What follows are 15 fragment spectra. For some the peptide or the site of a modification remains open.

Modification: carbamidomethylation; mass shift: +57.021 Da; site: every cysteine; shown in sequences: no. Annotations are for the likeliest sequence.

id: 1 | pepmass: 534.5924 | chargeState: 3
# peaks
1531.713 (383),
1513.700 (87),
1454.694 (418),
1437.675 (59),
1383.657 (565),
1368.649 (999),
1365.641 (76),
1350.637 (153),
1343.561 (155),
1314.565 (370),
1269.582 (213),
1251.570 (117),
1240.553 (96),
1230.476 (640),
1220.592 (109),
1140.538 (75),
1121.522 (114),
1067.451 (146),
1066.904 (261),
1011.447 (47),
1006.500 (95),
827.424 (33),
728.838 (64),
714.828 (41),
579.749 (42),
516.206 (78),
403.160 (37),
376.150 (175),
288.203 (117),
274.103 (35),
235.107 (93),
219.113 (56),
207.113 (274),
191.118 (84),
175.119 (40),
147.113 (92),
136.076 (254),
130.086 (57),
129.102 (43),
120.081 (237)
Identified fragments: 175.119 = y1 +R | 288.203 = y2 +I | 1121.522 = y9 | 1220.592 = y10 +V | 1383.657 = y11 +Y | 1454.694 = y12 +A | 219.113 = b2 +FA | 1314.565 = b11 | 1365.641 = y11-H2O | 1437.675 = y12-NH3 | 191.118 = a2 | 120.081 = immonium F | 136.076 = immonium Y
Best candidate: FAYVDILQNPDIR plus a calcium ion in place of two protons (+37.947 Da), site not determined - strong

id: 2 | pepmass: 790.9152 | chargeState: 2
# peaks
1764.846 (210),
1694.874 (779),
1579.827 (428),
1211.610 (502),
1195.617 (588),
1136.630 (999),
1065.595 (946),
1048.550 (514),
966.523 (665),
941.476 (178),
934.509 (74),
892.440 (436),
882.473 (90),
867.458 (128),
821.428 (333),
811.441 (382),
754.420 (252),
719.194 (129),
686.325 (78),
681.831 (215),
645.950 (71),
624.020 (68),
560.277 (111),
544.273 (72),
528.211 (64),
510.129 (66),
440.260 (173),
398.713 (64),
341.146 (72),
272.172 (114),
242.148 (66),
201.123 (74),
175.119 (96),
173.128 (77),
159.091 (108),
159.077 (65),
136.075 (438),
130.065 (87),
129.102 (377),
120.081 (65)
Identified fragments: 175.119 = y1 +R | 272.172 = y2 +P | 440.260 = y4 +PA | 821.428 = y8 | 934.509 = y9 +L | 1048.550 = y10 +N | 1195.617 = y11 +F | 201.123 = b2 +SL | 173.128 = a2 | 120.081 = immonium F
Best candidate: SLGQFNLD[Dehydrated]GINPAPR - strong
Theoretical neutral mass: 1579.8107 Da

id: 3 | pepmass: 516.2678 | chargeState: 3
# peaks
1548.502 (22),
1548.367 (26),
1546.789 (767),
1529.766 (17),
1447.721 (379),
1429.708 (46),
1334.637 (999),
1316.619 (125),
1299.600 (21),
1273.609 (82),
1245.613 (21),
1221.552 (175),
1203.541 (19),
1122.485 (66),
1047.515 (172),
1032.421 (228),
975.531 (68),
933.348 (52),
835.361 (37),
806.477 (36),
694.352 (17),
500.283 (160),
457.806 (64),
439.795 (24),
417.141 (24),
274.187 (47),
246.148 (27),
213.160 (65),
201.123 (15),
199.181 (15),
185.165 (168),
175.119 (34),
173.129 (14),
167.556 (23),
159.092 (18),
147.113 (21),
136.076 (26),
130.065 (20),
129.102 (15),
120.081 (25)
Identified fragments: 175.119 = y1 +R | 274.187 = y2 +V | 500.283 = y4 +PE | 1122.485 = y10 | 1221.552 = y11 +V | 1334.637 = y12 +L | 1447.721 = y13 +I | 213.160 = b2 +VI | 1047.515 = b10 | 1273.609 = b12 +PE | 1203.541 = y11-H2O | 1316.619 = y12-H2O | 1429.708 = y13-H2O | 185.165 = a2 | 1245.613 = a12 | 1546.789 = precursor
Best candidate: VILVGNLGQDPEVR with a calcium ion in place of two protons (+37.947 Da) (unlocalised) - strong

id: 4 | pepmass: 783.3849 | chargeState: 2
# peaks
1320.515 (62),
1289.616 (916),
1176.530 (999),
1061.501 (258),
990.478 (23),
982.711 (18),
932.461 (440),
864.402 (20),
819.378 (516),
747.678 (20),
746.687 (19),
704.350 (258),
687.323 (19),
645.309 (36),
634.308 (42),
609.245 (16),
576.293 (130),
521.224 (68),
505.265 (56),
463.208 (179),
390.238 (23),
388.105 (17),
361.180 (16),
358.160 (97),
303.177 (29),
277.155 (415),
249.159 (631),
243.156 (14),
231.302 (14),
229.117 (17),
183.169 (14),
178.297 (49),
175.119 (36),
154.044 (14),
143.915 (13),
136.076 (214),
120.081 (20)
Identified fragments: -
Best candidate: unknown

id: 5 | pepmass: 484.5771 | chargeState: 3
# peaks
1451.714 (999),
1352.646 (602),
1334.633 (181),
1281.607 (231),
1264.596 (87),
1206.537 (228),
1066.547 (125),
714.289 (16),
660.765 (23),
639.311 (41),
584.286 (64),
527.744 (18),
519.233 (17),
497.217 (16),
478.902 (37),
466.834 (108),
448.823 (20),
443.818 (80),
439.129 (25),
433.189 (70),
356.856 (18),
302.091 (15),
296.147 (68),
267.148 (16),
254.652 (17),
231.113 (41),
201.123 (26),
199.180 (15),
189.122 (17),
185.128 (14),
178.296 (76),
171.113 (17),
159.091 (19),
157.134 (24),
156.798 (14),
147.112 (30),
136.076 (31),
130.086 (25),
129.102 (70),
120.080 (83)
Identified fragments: 147.112 = y1 +K | 527.744 = y10^2 | 584.286 = y11^2 +L | 1281.607 = y12 +N | 1352.646 = y13 +A | 171.113 = b2 +VA | 1206.537 = b12 | 129.102 = y1-H2O | 130.086 = y1-NH3 | 519.233 = y10-NH3^2 | 1334.633 = y13-H2O | 267.148 = b3-H2O | 478.902 = precursor-NH3^3 | 1451.714 = precursor | 201.123 = int SL
Best candidate: VANLGSLGDQVNVK + a calcium ion in place of two protons (+37.947 Da) (site open) - weak

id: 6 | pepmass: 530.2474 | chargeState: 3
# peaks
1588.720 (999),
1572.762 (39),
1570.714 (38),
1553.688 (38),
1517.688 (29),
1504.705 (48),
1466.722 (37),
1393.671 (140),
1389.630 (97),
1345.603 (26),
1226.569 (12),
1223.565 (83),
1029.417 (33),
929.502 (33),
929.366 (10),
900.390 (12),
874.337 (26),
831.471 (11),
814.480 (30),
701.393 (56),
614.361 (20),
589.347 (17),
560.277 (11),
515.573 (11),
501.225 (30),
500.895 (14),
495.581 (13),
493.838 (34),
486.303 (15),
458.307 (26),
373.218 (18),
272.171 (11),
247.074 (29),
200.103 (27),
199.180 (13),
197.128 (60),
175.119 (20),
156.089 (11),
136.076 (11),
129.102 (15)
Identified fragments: 175.119 = y1 +R | 1226.569 = y11 | 1389.630 = y12 +Y | 1517.688 = y13 +Q | 200.103 = b2 +AQ | 1588.720 = precursor | 136.076 = immonium Y
Best candidate: AQYDTVLANEVTAR, carrying a calcium ion in place of two protons (+37.947 Da) at an undetermined site - very weak; alternatively KDHSDSDDQMLVAK - very weak

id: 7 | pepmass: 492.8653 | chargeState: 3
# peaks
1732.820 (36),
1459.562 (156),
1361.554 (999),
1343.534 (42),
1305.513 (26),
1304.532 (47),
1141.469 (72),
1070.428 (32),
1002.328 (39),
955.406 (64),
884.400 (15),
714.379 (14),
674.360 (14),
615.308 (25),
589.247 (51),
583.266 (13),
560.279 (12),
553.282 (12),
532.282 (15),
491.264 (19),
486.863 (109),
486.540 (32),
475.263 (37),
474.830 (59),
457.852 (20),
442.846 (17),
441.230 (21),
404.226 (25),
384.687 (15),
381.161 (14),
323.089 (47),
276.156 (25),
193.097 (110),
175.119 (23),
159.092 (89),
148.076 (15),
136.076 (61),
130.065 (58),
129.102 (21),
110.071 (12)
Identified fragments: 175.119 = y1 +R | 404.226 = y4 +GTA | 475.263 = y5 +A | 674.360 = y7 +AQ | 1070.428 = y10 +D[Cation:Ca]GW | 1141.469 = y11 +A | 381.161 = y11^3 | 1304.532 = y12 +Y | 1361.554 = y13 +G | 1002.328 = b9 | 1343.534 = y13-H2O | 486.863 = precursor-H2O^3 | 136.076 = immonium Y | 159.092 = immonium W
Best candidate: DGYADGWAQAGTAR with a calcium ion in place of two protons (+37.947 Da); the site is not settled - strong

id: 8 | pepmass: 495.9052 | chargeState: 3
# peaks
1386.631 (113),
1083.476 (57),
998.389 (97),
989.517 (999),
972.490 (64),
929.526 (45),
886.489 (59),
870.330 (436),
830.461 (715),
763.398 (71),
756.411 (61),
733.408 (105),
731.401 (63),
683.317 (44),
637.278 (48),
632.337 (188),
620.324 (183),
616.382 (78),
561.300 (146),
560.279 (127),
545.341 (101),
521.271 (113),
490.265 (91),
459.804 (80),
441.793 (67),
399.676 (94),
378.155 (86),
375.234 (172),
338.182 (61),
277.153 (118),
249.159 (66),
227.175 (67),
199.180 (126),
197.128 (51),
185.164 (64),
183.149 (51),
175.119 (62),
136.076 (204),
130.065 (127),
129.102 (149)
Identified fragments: 175.119 = y1 +R | 375.234 = y3 +VT | 545.341 = y5 +GI | 616.382 = y6 +A | 731.401 = y7 +D | 637.278 = y11^2 | 1386.631 = y12 +L | 870.330 = b7 | 998.389 = b9 +AG | 185.164 = a2
Best candidate: VLNQFDDAGIVTR plus a calcium ion in place of two protons (+37.947 Da), site not determined - strong

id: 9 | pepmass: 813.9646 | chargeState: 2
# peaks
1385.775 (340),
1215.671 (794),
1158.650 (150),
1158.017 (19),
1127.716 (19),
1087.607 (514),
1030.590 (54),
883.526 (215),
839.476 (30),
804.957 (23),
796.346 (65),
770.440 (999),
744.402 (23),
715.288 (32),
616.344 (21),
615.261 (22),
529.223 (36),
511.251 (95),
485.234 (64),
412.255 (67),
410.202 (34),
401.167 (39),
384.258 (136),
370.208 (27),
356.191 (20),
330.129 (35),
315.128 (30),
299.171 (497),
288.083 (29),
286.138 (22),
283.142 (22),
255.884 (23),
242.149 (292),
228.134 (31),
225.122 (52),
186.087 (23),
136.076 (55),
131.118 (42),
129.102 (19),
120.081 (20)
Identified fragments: -
Best candidate: unassigned

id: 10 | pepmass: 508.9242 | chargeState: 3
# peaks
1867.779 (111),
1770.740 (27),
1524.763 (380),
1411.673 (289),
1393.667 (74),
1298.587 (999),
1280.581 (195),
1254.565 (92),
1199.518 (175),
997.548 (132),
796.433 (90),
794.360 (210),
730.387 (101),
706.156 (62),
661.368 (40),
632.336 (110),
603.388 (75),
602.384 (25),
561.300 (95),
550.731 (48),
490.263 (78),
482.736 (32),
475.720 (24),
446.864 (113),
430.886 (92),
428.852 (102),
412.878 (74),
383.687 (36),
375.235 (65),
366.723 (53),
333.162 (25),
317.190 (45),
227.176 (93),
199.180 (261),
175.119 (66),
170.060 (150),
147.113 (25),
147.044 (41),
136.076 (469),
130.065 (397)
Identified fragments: 175.119 = y1 +R | 375.235 = y3 +TV | 490.263 = y4 +D | 561.300 = y5 +A | 632.336 = y6 +A | 550.731 = y10^2 | 1199.518 = y11 +V | 1298.587 = y12 +V | 1411.673 = y13 +I | 227.176 = b2 +II | 794.360 = b7 | 1280.581 = y12-H2O | 1393.667 = y13-H2O | 199.180 = a2 | 1524.763 = precursor
Best candidate: IIVVSDEVAADTVR plus a calcium ion in place of two protons (+37.947 Da), site not determined - strong

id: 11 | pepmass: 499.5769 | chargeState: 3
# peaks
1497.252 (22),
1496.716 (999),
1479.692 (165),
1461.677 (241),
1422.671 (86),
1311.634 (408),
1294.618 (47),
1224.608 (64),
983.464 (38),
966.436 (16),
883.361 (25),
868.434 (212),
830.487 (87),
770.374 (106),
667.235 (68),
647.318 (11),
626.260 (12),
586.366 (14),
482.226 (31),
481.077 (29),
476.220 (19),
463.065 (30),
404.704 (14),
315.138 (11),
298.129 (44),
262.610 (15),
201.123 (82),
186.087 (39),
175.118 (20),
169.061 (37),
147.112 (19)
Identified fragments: 175.118 = y1 +R | 586.366 = y5 | 830.487 = y7 +PF | 983.464 = y8 +D[Cation:Ca] | 1224.608 = y10 +LQ | 1311.634 = y11 +S | 186.087 = b2 +GQ | 667.235 = b6 | 966.436 = y8-NH3 | 1294.618 = y11-NH3 | 647.318 = y11-H2O^2 | 1422.671 = y12-NH3 | 169.061 = b2-NH3 | 1496.716 = precursor
Best candidate: GQSLQDPFLNALR, carrying a calcium ion in place of two protons (+37.947 Da) at an undetermined site - strong

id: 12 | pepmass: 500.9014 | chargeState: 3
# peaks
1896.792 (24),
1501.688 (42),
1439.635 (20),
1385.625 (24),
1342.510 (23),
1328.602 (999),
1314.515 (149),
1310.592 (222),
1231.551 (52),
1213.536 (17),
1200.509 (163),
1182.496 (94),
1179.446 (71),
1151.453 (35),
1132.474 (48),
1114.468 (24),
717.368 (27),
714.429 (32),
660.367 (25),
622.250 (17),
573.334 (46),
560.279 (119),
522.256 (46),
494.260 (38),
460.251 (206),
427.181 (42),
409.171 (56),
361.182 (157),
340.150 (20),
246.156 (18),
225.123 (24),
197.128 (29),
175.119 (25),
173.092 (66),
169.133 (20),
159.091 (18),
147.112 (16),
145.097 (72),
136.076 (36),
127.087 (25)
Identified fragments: -
Best candidate: no reliable match

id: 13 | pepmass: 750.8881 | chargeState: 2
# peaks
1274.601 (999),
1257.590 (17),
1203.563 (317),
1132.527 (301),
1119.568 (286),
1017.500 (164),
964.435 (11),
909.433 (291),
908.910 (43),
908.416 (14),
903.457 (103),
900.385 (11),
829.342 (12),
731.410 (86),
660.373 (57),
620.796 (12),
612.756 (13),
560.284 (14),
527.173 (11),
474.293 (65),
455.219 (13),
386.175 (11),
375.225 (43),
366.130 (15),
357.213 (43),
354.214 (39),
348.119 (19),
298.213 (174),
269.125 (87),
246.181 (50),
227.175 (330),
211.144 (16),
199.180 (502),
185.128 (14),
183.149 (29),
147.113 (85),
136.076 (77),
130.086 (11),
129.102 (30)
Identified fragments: -
Best candidate: not identified

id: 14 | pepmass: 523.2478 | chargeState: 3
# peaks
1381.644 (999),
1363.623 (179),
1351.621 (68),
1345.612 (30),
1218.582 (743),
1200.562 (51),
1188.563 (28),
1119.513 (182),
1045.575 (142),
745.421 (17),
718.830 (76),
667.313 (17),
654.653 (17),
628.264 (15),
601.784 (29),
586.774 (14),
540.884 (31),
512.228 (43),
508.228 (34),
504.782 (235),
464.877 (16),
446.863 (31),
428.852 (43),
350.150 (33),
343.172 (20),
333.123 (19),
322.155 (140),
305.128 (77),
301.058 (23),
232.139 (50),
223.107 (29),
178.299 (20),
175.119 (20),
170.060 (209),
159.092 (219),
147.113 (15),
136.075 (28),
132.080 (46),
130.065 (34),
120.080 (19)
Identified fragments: -
Best candidate: none found

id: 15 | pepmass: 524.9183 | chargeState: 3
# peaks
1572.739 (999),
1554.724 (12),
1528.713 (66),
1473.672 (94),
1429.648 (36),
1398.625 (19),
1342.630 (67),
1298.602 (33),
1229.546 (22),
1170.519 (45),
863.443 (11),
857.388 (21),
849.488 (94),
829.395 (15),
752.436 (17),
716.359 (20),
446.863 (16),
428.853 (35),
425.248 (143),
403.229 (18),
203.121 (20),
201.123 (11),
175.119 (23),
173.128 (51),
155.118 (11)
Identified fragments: -
Best candidate: not identified

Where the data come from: Cleavage enzyme: trypsin. Instrument | Orbitrap Fusion Lumos. Peaks come from MaxQuant's processed lists, in which most multiply charged fragments are given as 1+.